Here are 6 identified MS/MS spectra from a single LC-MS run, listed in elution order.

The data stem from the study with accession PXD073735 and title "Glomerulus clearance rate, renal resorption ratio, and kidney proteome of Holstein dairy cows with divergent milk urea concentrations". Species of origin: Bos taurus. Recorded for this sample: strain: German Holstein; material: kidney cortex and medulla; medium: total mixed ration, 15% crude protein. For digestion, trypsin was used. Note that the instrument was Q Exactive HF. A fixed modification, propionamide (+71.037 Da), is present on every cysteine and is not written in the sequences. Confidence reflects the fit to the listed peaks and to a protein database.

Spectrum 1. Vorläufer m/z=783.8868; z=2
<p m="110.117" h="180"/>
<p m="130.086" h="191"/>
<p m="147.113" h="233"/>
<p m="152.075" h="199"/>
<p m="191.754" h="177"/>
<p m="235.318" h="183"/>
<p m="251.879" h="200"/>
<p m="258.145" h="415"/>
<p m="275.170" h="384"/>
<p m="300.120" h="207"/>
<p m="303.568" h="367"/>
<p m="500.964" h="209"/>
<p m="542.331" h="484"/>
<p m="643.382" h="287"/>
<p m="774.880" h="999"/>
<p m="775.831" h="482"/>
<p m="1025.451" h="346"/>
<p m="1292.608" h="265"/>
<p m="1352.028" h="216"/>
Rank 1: ESTFQGHHTPAVQK (confidence 90%)
Calculated monoisotopic mass: 1565.7587 Da
Neutral mass: 1565.759 Da
Fragment ions:
<p m="110.117" h="180"/> none
<p m="130.086" h="191"/> y1-NH3
<p m="147.113" h="233"/> y1
<p m="152.075" h="199"/> none
<p m="191.754" h="177"/> none
<p m="235.318" h="183"/> none
<p m="251.879" h="200"/> none
<p m="258.145" h="415"/> y2-NH3
<p m="275.170" h="384"/> y2
<p m="300.120" h="207"/> b3-H2O
<p m="303.568" h="367"/> none
<p m="500.964" h="209"/> none
<p m="542.331" h="484"/> y5
<p m="643.382" h="287"/> y6
<p m="774.880" h="999"/> p-H2O(2+)
<p m="775.831" h="482"/> none
<p m="1025.451" h="346"/> b9
<p m="1292.608" h="265"/> b12
<p m="1352.028" h="216"/> none

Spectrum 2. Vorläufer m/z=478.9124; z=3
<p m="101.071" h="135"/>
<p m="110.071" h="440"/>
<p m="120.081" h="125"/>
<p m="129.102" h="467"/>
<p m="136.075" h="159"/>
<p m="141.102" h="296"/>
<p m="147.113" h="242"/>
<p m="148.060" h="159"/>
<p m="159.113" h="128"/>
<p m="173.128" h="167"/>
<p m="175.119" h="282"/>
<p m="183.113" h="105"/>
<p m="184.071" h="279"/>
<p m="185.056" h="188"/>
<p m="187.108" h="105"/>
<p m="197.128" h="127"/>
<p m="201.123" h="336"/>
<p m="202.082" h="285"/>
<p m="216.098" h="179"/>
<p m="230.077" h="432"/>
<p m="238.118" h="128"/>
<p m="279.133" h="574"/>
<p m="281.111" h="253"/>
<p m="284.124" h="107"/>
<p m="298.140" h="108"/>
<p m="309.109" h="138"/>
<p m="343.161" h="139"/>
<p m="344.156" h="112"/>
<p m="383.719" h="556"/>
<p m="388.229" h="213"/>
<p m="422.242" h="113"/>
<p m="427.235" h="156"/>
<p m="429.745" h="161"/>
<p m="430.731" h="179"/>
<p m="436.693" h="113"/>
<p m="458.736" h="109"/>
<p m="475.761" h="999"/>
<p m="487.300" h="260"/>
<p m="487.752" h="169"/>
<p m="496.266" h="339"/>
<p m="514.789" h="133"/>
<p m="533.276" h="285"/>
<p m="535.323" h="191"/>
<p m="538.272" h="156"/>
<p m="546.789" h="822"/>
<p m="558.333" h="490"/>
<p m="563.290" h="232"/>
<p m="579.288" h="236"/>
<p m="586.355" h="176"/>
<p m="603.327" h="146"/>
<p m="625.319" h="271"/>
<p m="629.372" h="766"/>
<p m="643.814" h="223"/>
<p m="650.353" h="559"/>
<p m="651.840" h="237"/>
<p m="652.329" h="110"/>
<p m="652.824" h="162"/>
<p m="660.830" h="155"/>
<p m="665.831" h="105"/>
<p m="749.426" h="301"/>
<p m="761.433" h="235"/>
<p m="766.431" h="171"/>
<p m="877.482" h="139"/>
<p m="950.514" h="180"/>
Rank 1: NDITNQVDLM(ox)KK (confidence 99%)
Calculated monoisotopic mass: 1433.7184 Da
Organism: Bos taurus
Neutral mass: 1433.715 Da
Fragment ions:
<p m="101.071" h="135"/> imm Q
<p m="110.071" h="440"/> none
<p m="120.081" h="125"/> none
<p m="129.102" h="467"/> y1-H2O
<p m="136.075" h="159"/> none
<p m="141.102" h="296"/> none
<p m="147.113" h="242"/> y1
<p m="148.060" h="159"/> none
<p m="159.113" h="128"/> none
<p m="173.128" h="167"/> none
<p m="175.119" h="282"/> none
<p m="183.113" h="105"/> none
<p m="184.071" h="279"/> none
<p m="185.056" h="188"/> none
<p m="187.108" h="105"/> none
<p m="197.128" h="127"/> none
<p m="201.123" h="336"/> none
<p m="202.082" h="285"/> a2
<p m="216.098" h="179"/> none
<p m="230.077" h="432"/> b2
<p m="238.118" h="128"/> none
<p m="279.133" h="574"/> none
<p m="281.111" h="253"/> none
<p m="284.124" h="107"/> none
<p m="298.140" h="108"/> none
<p m="309.109" h="138"/> none
<p m="343.161" h="139"/> b3
<p m="344.156" h="112"/> int(TNQ)
<p m="383.719" h="556"/> none
<p m="388.229" h="213"/> none
<p m="422.242" h="113"/> y3
<p m="427.235" h="156"/> none
<p m="429.745" h="161"/> none
<p m="430.731" h="179"/> y7-NH3(2+)
<p m="436.693" h="113"/> none
<p m="458.736" h="109"/> none
<p m="475.761" h="999"/> none
<p m="487.300" h="260"/> none
<p m="487.752" h="169"/> y8-NH3(2+)
<p m="496.266" h="339"/> y8(2+)
<p m="514.789" h="133"/> y9-CH4SO(2+)
<p m="533.276" h="285"/> none
<p m="535.323" h="191"/> y4
<p m="538.272" h="156"/> y9-NH3(2+)
<p m="546.789" h="822"/> y9(2+)
<p m="558.333" h="490"/> none
<p m="563.290" h="232"/> none
<p m="579.288" h="236"/> none
<p m="586.355" h="176"/> y5-CH4SO
<p m="603.327" h="146"/> y10(2+)
<p m="625.319" h="271"/> none
<p m="629.372" h="766"/> none
<p m="643.814" h="223"/> none
<p m="650.353" h="559"/> y5
<p m="651.840" h="237"/> y11-H2O(2+)
<p m="652.329" h="110"/> y11-NH3(2+)
<p m="652.824" h="162"/> y11-NH3(2+) M+1
<p m="660.830" h="155"/> none
<p m="665.831" h="105"/> none
<p m="749.426" h="301"/> y6
<p m="761.433" h="235"/> none
<p m="766.431" h="171"/> none
<p m="877.482" h="139"/> y7
<p m="950.514" h="180"/> none

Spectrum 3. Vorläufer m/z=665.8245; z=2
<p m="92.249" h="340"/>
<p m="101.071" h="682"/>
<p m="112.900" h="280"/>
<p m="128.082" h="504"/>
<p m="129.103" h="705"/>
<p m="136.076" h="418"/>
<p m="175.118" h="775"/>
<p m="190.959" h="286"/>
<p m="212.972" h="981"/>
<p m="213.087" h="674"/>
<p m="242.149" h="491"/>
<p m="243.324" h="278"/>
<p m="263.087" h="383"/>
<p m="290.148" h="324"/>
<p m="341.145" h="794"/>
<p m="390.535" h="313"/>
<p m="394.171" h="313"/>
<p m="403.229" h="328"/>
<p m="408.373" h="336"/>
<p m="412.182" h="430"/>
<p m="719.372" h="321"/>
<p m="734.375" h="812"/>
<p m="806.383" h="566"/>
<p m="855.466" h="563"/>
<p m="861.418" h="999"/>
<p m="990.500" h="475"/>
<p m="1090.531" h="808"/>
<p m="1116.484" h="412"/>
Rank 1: PDQALQQM(ox)LDR (confidence 99%)
Calculated monoisotopic mass: 1329.6347 Da
Organism: Bos taurus
Neutral mass: 1329.634 Da
Fragment ions:
<p m="92.249" h="340"/> none
<p m="101.071" h="682"/> imm Q
<p m="112.900" h="280"/> none
<p m="128.082" h="504"/> none
<p m="129.103" h="705"/> none
<p m="136.076" h="418"/> none
<p m="175.118" h="775"/> y1
<p m="190.959" h="286"/> none
<p m="212.972" h="981"/> none
<p m="213.087" h="674"/> b2
<p m="242.149" h="491"/> none
<p m="243.324" h="278"/> none
<p m="263.087" h="383"/> none
<p m="290.148" h="324"/> y2
<p m="341.145" h="794"/> b3
<p m="390.535" h="313"/> none
<p m="394.171" h="313"/> b4-H2O
<p m="403.229" h="328"/> y3
<p m="408.373" h="336"/> none
<p m="412.182" h="430"/> b4
<p m="719.372" h="321"/> none
<p m="734.375" h="812"/> none
<p m="806.383" h="566"/> y6
<p m="855.466" h="563"/> y7-CH4SO
<p m="861.418" h="999"/> none
<p m="990.500" h="475"/> y8
<p m="1090.531" h="808"/> none
<p m="1116.484" h="412"/> none

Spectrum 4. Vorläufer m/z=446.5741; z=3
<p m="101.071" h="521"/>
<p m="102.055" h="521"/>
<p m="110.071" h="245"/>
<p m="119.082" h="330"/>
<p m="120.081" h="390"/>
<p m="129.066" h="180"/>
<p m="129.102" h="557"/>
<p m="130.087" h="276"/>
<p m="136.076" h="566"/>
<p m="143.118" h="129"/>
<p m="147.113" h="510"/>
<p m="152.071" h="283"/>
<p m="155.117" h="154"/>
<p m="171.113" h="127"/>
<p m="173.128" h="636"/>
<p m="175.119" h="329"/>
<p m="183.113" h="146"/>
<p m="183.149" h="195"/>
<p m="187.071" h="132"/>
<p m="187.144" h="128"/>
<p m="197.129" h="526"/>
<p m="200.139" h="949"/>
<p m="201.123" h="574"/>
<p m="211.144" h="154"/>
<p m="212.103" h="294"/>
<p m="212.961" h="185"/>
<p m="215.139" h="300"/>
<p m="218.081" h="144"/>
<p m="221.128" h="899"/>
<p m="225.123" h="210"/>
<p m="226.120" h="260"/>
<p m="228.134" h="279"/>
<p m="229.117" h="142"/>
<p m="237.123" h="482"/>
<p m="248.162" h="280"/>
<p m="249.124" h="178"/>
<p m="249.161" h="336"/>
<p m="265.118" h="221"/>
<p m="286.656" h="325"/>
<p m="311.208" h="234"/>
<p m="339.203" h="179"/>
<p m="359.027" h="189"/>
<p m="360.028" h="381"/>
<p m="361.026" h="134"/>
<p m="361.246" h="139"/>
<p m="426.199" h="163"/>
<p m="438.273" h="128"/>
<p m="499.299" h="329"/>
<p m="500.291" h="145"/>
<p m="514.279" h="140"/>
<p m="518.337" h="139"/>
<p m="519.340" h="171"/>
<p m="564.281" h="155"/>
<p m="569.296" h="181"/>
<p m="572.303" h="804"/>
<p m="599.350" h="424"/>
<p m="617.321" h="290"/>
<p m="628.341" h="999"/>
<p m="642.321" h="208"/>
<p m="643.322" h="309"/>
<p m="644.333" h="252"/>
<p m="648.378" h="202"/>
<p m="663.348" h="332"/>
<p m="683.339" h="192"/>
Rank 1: AGPLVEAQPNVDK (confidence 99%)
Calculated monoisotopic mass: 1336.6987 Da
Neutral mass: 1336.700 Da
Fragment ions:
<p m="101.071" h="521"/> a2
<p m="102.055" h="521"/> imm E
<p m="110.071" h="245"/> none
<p m="119.082" h="330"/> none
<p m="120.081" h="390"/> none
<p m="129.066" h="180"/> b2
<p m="129.102" h="557"/> y1-H2O
<p m="130.087" h="276"/> y1-NH3
<p m="136.076" h="566"/> none
<p m="143.118" h="129"/> none
<p m="147.113" h="510"/> y1
<p m="152.071" h="283"/> none
<p m="155.117" h="154"/> none
<p m="171.113" h="127"/> none
<p m="173.128" h="636"/> none
<p m="175.119" h="329"/> none
<p m="183.113" h="146"/> none
<p m="183.149" h="195"/> none
<p m="187.071" h="132"/> none
<p m="187.144" h="128"/> none
<p m="197.129" h="526"/> none
<p m="200.139" h="949"/> none
<p m="201.123" h="574"/> none
<p m="211.144" h="154"/> none
<p m="212.103" h="294"/> none
<p m="212.961" h="185"/> none
<p m="215.139" h="300"/> none
<p m="218.081" h="144"/> none
<p m="221.128" h="899"/> none
<p m="225.123" h="210"/> none
<p m="226.120" h="260"/> b3
<p m="228.134" h="279"/> none
<p m="229.117" h="142"/> none
<p m="237.123" h="482"/> none
<p m="248.162" h="280"/> none
<p m="249.124" h="178"/> none
<p m="249.161" h="336"/> none
<p m="265.118" h="221"/> none
<p m="286.656" h="325"/> y5(2+)
<p m="311.208" h="234"/> a4
<p m="339.203" h="179"/> b4
<p m="359.027" h="189"/> none
<p m="360.028" h="381"/> none
<p m="361.026" h="134"/> none
<p m="361.246" h="139"/> none
<p m="426.199" h="163"/> none
<p m="438.273" h="128"/> b5
<p m="499.299" h="329"/> none
<p m="500.291" h="145"/> none
<p m="514.279" h="140"/> none
<p m="518.337" h="139"/> none
<p m="519.340" h="171"/> none
<p m="564.281" h="155"/> none
<p m="569.296" h="181"/> none
<p m="572.303" h="804"/> y5
<p m="599.350" h="424"/> none
<p m="617.321" h="290"/> none
<p m="628.341" h="999"/> none
<p m="642.321" h="208"/> none
<p m="643.322" h="309"/> none
<p m="644.333" h="252"/> none
<p m="648.378" h="202"/> none
<p m="663.348" h="332"/> none
<p m="683.339" h="192"/> y6-NH3

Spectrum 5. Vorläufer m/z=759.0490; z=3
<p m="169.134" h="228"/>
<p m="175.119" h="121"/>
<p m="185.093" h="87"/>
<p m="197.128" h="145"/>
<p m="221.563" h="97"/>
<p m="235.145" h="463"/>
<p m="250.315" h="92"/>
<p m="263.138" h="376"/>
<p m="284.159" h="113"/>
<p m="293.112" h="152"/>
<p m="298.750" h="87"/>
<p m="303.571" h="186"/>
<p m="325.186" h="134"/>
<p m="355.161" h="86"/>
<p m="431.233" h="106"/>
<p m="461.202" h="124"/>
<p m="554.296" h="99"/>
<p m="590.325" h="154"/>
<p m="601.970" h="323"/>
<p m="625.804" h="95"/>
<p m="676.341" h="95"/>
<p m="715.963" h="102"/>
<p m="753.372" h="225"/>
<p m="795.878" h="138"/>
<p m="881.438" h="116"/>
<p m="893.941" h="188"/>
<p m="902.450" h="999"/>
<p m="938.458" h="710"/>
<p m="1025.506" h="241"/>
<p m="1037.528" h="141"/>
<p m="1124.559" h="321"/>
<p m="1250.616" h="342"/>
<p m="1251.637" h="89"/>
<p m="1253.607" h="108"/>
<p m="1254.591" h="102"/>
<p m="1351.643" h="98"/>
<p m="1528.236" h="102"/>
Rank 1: TSSPVPVQQTPQPHASSLEER (confidence 90%)
Calculated monoisotopic mass: 2274.1240 Da
Organism: Bos taurus
Neutral mass: 2274.125 Da
Fragment ions:
<p m="169.134" h="228"/> none
<p m="175.119" h="121"/> y1
<p m="185.093" h="87"/> none
<p m="197.128" h="145"/> none
<p m="221.563" h="97"/> none
<p m="235.145" h="463"/> none
<p m="250.315" h="92"/> none
<p m="263.138" h="376"/> none
<p m="284.159" h="113"/> int(SPV)
<p m="293.112" h="152"/> none
<p m="298.750" h="87"/> none
<p m="303.571" h="186"/> none
<p m="325.186" h="134"/> int(PVQ)
<p m="355.161" h="86"/> b4-H2O
<p m="431.233" h="106"/> none
<p m="461.202" h="124"/> none
<p m="554.296" h="99"/> none
<p m="590.325" h="154"/> none
<p m="601.970" h="323"/> none
<p m="625.804" h="95"/> y11(2+)
<p m="676.341" h="95"/> y12(2+)
<p m="715.963" h="102"/> none
<p m="753.372" h="225"/> p-NH3(3+)
<p m="795.878" h="138"/> y14-NH3(2+)
<p m="881.438" h="116"/> none
<p m="893.941" h="188"/> y16-NH3(2+)
<p m="902.450" h="999"/> y16(2+)
<p m="938.458" h="710"/> none
<p m="1025.506" h="241"/> b10
<p m="1037.528" h="141"/> none
<p m="1124.559" h="321"/> none
<p m="1250.616" h="342"/> b12
<p m="1251.637" h="89"/> none
<p m="1253.607" h="108"/> none
<p m="1254.591" h="102"/> none
<p m="1351.643" h="98"/> y12
<p m="1528.236" h="102"/> none

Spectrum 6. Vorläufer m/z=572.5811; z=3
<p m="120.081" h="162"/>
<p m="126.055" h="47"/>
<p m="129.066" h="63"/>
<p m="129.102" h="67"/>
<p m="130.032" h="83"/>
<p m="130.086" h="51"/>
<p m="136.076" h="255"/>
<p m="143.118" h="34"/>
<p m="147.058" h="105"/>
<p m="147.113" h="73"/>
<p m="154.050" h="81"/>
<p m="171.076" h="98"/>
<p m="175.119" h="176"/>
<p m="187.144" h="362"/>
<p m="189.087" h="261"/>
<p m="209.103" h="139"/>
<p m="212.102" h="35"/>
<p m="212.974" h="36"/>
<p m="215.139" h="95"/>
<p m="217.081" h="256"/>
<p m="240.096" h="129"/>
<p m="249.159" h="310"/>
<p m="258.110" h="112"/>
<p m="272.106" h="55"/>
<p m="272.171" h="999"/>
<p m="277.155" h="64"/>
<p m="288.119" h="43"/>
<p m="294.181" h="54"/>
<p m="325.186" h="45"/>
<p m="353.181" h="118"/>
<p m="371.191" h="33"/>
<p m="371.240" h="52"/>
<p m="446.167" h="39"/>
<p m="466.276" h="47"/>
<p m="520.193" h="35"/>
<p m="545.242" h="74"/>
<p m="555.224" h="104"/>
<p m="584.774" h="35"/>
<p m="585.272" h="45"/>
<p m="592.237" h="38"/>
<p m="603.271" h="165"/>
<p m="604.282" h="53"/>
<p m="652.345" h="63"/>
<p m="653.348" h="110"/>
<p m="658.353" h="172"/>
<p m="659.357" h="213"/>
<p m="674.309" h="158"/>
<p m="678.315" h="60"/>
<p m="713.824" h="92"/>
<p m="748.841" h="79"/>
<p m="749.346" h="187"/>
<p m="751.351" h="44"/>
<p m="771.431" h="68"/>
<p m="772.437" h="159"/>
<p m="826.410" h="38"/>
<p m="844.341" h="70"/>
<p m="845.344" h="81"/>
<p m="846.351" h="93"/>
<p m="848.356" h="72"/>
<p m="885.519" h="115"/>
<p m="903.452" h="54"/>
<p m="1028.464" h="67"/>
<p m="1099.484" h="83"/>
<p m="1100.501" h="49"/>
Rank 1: YISGFGNECASEDPR (confidence 90%)
Calculated monoisotopic mass: 1714.7257 Da
Organism: Bos taurus
Neutral mass: 1714.721 Da
Fragment ions:
<p m="120.081" h="162"/> imm F
<p m="126.055" h="47"/> none
<p m="129.066" h="63"/> none
<p m="129.102" h="67"/> none
<p m="130.032" h="83"/> none
<p m="130.086" h="51"/> none
<p m="136.076" h="255"/> imm Y
<p m="143.118" h="34"/> none
<p m="147.058" h="105"/> none
<p m="147.113" h="73"/> none
<p m="154.050" h="81"/> none
<p m="171.076" h="98"/> none
<p m="175.119" h="176"/> y1
<p m="187.144" h="362"/> none
<p m="189.087" h="261"/> none
<p m="209.103" h="139"/> none
<p m="212.102" h="35"/> none
<p m="212.974" h="36"/> none
<p m="215.139" h="95"/> none
<p m="217.081" h="256"/> none
<p m="240.096" h="129"/> none
<p m="249.159" h="310"/> a2
<p m="258.110" h="112"/> none
<p m="272.106" h="55"/> none
<p m="272.171" h="999"/> y2
<p m="277.155" h="64"/> b2
<p m="288.119" h="43"/> int(ASE)
<p m="294.181" h="54"/> none
<p m="325.186" h="45"/> none
<p m="353.181" h="118"/> none
<p m="371.191" h="33"/> none
<p m="371.240" h="52"/> none
<p m="446.167" h="39"/> none
<p m="466.276" h="47"/> none
<p m="520.193" h="35"/> none
<p m="545.242" h="74"/> none
<p m="555.224" h="104"/> none
<p m="584.774" h="35"/> none
<p m="585.272" h="45"/> none
<p m="592.237" h="38"/> none
<p m="603.271" h="165"/> y5
<p m="604.282" h="53"/> none
<p m="652.345" h="63"/> none
<p m="653.348" h="110"/> none
<p m="658.353" h="172"/> none
<p m="659.357" h="213"/> none
<p m="674.309" h="158"/> y6
<p m="678.315" h="60"/> none
<p m="713.824" h="92"/> none
<p m="748.841" h="79"/> none
<p m="749.346" h="187"/> none
<p m="751.351" h="44"/> none
<p m="771.431" h="68"/> none
<p m="772.437" h="159"/> none
<p m="826.410" h="38"/> none
<p m="844.341" h="70"/> none
<p m="845.344" h="81"/> none
<p m="846.351" h="93"/> none
<p m="848.356" h="72"/> y7
<p m="885.519" h="115"/> none
<p m="903.452" h="54"/> none
<p m="1028.464" h="67"/> none
<p m="1099.484" h="83"/> none
<p m="1100.501" h="49"/> none